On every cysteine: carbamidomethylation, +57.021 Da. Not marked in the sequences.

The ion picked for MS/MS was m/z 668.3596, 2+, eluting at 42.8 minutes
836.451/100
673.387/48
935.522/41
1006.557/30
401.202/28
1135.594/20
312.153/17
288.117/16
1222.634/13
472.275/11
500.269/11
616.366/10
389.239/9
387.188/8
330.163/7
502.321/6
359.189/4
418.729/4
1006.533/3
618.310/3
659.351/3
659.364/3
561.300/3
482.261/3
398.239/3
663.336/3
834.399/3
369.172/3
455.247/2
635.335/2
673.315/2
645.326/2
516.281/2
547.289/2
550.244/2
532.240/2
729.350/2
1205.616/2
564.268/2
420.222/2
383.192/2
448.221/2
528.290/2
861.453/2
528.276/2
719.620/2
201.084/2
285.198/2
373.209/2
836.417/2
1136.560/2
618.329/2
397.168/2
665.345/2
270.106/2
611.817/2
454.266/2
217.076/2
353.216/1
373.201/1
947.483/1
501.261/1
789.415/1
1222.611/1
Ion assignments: {"int. SEA-H2O": 270.106, "int. SEA": 288.117, "b(3)-H2O": 312.153, "b(3)": 330.163, "a(4)": 373.209, "b(4)-H2O": 383.192, "int. SEAV": 387.188, "y(3)": 389.239, "int. GNLL": 398.239, "b(4)": 401.202, "y(7)^2": 418.729, "int. YGNL": 448.221, "a(5)": 472.275, "b(5)-H2O": 482.261, "b(5)": 500.269, "y(4)": 502.321, "y(11)^2": 611.817, "y(5)": 616.366, "a(6)": 635.335, "b(6)-H2O": 645.326, "precursor-H2O^2": 659.351, "b(6)": 663.336, "y(6)": 673.387, "b(8)": 834.399, "y(7)": 836.451, "y(8)": 935.522, "b(9)": 947.483, "y(9)": 1006.557, "y(10)": 1135.594, "y(11)-NH3": 1205.616, "y(11)": 1222.634}
Possible sequences:
#1 LSEAVYGNLLEK: 99%
Elemental formula: C60H98N14O20; Monoisotopic mass: 1334.7082 Da; Share of listed intensity explained: 85%; Cleavages seen: 9 of 11; Residues whose order the peaks leave open: L10-K12

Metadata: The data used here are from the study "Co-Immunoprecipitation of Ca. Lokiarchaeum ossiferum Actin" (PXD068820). Sample from Candidatus Lokiarchaeum ossiferum. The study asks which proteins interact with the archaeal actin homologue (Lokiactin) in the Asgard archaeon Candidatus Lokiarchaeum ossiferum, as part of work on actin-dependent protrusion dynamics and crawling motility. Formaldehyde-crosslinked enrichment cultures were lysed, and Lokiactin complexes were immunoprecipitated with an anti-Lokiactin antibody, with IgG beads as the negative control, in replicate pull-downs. Conditions of this sample: material: formaldehyde-crosslinked cell lysate; treatment: anti-Lokiactin antibody pull-down; extract: immunoprecipitation, on-bead digest. Digest: trypsin. The measurements were made on timsTOF HT.